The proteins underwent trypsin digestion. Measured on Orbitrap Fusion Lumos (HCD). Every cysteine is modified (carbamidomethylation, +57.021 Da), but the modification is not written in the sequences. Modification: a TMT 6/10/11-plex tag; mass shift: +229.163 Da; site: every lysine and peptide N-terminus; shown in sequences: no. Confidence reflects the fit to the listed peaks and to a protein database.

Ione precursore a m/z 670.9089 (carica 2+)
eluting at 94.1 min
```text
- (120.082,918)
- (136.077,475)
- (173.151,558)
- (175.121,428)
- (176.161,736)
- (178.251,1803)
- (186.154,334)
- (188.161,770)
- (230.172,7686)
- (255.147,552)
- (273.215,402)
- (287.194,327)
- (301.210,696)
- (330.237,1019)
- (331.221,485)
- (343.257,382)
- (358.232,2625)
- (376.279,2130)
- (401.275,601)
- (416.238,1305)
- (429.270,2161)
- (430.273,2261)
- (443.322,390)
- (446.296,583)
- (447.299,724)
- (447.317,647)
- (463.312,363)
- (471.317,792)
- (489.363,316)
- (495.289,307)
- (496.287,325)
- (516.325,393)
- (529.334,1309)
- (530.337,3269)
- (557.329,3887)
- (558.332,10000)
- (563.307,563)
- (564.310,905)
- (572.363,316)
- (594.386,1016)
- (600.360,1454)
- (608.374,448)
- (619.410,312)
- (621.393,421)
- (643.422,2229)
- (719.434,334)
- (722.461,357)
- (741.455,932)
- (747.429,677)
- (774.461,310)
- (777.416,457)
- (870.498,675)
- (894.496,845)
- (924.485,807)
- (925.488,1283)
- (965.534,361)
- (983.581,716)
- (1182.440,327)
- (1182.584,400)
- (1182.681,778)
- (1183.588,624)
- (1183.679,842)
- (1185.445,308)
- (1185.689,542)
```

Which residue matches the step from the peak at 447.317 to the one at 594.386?
The interval measures 147.069 and matches phenylalanine (F), residue mass 147.068.

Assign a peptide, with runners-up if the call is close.
QIEFFAK, probability 0.99

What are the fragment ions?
[(120.08, "imm(F)"), (230.17, "cleaved tag"), (330.24, "a1"), (358.23, "b1"), (376.28, "y1"), (443.32, "a2"), (447.32, "y2"), (471.32, "b2"), (572.36, "a3"), (594.39, "y3"), (600.36, "b3"), (719.43, "a4"), (741.46, "y4"), (747.43, "b4"), (870.50, "y5"), (894.50, "b5"), (965.53, "b6"), (983.58, "y6")]